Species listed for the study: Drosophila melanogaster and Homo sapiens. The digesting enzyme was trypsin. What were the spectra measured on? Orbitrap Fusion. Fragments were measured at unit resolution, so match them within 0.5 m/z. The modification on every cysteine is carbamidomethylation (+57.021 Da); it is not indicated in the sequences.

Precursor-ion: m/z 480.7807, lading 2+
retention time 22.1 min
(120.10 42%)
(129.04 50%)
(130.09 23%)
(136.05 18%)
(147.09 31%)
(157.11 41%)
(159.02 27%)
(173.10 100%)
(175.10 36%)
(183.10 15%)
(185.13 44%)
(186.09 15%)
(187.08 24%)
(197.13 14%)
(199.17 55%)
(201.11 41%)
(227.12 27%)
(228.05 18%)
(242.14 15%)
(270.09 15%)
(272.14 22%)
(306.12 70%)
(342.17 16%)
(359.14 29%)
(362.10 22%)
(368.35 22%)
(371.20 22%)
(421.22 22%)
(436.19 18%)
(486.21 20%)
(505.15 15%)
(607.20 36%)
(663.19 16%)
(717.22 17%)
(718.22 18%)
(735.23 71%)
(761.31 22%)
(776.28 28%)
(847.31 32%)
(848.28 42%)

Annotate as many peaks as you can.
m/z 129.04: y1-H2O
m/z 147.09: y1
m/z 157.11: a2
m/z 185.13: b2
m/z 270.09: a3
m/z 436.19: y4
m/z 663.19: y6
m/z 776.28: y7
m/z 847.31: y8

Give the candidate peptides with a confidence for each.
IALNLSAMK [99%]

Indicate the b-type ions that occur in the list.
b2.

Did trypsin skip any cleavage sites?
There are none.

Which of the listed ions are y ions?
y1, y4, y6, y7 and y8.

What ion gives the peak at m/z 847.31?
That peak, m/z 847.31, is y8: the last 8 residues (ALNLSAMK), charge 1+.